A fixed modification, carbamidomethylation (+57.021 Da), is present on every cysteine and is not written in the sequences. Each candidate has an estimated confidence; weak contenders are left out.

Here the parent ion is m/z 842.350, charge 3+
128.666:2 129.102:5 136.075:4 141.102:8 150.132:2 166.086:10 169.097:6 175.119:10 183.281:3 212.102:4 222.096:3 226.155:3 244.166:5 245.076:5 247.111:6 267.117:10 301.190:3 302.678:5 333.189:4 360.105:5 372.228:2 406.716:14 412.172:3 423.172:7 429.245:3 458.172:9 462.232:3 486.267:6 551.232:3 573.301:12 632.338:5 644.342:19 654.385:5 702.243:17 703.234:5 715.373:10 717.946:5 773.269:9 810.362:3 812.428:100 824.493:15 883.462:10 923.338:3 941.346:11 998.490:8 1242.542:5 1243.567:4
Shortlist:
1. MYQGAGADM(ox)PGGMDEDAPAASGGAGPK (prob. 0.98)
Mods: oxidation on M9 | Formula: C102H157N29O40S3 | Intensity explained: 69% | Cleavages seen: 14 of 26 | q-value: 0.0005 | From protein: Uncharacterized protein (LOC100825082, I1GLJ6)
Peaks accounted for:
812.428: y10
644.342: y8
406.716: y10²⁺
573.301: y7
941.346: b9
715.373: y9
883.462: y11
267.117: a2
458.172: internal PGGMD
998.490: y12
141.102: internal AP-CO
423.172: b3
169.097: internal AP
486.267: y6
129.102: y1-H2O
245.076: internal DE
244.166: y2
360.105: internal DED
212.102: internal PGG
136.075: Imm-Y
923.338: b9-H2O
551.232: b5
226.155: y2-H2O
429.245: y5
301.190: y3
372.228: y4

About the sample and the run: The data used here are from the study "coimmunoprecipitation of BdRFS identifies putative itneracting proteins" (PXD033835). Organism: Brachypodium distachyon. Cleavage enzyme: trypsin. The instrument was Q Exactive HF. Multiply charged fragments may be listed at their singly charged m/z, since the data were charge-deconvoluted.